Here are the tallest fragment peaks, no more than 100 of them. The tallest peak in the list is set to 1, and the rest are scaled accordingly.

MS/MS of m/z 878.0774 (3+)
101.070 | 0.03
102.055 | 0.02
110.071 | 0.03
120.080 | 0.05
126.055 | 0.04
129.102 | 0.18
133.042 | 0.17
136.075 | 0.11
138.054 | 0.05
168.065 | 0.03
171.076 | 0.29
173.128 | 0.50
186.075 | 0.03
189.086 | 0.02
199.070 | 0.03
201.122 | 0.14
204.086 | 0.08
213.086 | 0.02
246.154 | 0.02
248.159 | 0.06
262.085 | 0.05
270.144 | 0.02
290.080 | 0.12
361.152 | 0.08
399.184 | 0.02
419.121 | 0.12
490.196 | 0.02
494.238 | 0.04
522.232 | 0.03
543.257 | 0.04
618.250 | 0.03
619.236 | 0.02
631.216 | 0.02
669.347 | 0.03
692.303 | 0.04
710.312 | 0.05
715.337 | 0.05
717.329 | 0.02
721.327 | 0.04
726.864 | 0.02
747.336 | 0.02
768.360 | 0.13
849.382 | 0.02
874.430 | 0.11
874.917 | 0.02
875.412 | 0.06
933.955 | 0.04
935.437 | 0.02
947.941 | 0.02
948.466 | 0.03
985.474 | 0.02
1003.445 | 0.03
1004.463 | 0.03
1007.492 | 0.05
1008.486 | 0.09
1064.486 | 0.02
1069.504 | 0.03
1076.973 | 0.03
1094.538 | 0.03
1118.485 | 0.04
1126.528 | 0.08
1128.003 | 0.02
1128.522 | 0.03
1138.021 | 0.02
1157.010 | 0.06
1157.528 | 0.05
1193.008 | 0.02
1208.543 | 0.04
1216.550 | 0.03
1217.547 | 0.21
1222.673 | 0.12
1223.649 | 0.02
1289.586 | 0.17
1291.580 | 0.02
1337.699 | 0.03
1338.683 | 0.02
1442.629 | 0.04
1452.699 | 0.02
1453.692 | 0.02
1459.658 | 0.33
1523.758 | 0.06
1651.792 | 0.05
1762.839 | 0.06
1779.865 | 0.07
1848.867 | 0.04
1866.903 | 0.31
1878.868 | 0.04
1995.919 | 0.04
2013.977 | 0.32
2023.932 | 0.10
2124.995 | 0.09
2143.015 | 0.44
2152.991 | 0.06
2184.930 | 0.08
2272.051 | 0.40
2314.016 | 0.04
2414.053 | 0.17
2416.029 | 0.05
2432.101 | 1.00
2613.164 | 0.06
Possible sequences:
  SIC(+57.02)EEFSQQADDKGC(+57.02)FRQVVKT: 0.99
Calculated mass: 2631.2057 Da; Precursor mass error: +1.8 ppm; Explained intensity: 57%; Protein: Pregnancy zone protein (Pzp, Q61838); Precursor neutral mass: 2631.210 Da
Peak identities: 101.070 -> imm. Q, 102.055 -> y1-H2O, 120.080 -> imm. F, 133.042 -> imm. C(cam), 173.128 -> a2, 201.122 -> b2, 248.159 -> y2, 262.085 -> internal C(+57.02)E-CO, 290.080 -> internal C(+57.02)E, 361.152 -> b3, 419.121 -> internal C(+57.02)EE, 490.196 -> b4, 619.236 -> b5, 669.347 -> y11²⁺, 726.864 -> y12²⁺, 933.955 -> y16²⁺, 1007.492 -> y17²⁺, 1128.003 -> y19-NH3²⁺, 1216.550 -> y20²⁺, 1222.673 -> y10, 1337.699 -> y11, 1452.699 -> y12, 1453.692 -> y12 13C, 1523.758 -> y13, 1651.792 -> y14, 1762.839 -> y15-NH3, 1779.865 -> y15, 1848.867 -> y16-H2O, 1866.903 -> y16, 2013.977 -> y17, 2124.995 -> y18-H2O, 2143.015 -> y18, 2272.051 -> y19, 2414.053 -> y20-H2O, 2432.101 -> y20

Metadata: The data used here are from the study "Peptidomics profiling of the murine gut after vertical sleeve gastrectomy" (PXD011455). The sample originates from Mus musculus. The sample: extract: 80% acetonitrile supernatant, HLB solid phase extraction, reduced and alkylated peptides. There was no protease digestion in this experiment. The data come from Q Exactive.